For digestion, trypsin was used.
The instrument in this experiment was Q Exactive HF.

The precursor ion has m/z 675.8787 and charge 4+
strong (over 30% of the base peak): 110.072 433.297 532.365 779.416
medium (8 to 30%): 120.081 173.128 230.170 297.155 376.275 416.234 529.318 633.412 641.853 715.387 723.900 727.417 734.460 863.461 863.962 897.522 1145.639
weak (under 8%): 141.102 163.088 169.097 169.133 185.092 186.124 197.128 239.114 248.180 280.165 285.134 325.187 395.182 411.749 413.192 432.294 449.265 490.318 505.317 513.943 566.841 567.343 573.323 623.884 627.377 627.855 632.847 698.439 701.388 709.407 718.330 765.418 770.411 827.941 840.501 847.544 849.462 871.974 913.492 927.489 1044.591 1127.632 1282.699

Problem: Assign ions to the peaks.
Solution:
  110.072 imm. H
  120.081 imm. F
  141.102 internal-PA-CO
  169.097 internal-PA
  230.170 intact tag
  239.114 internal-TH
  285.134 internal-HF
  297.155 internal-QPA
  376.275 y1
  413.192 internal-HFQ
  416.234 b2
  433.297 y2
  529.318 b3
  532.365 y3
  627.377 y10-H2O 2+
  632.847 b10-H2O 2+
  633.412 y4
  641.853 b10 2+
  709.407 b5-H2O
  715.387 b11 2+
  727.417 b5
  734.460 y5
  770.411 b12-H2O 2+
  779.416 b12 2+
  827.941 b13 2+
  840.501 b6
  847.544 y6
  863.461 b14 2+
  863.962 b14 2+ isotope
  897.522 b7
  927.489 b15 2+
  1044.591 b8
  1127.632 b9-H2O
  1145.639 b9
  1282.699 b10

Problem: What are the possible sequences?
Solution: (tmt)-ADLPTLGFTHFQPAQLTTVGK(tmt)
Probability: 0.99

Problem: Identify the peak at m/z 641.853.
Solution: That peak, m/z 641.853, is b10 2+: the first 10 residues (ADLPTLGFTH), charge 2+.

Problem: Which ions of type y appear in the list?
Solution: y1, y2, y3, y4, y5 and y6.

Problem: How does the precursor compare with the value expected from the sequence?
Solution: theoretical_mz=675.8836; error=-7.2 ppm.

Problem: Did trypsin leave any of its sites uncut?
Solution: No site was missed.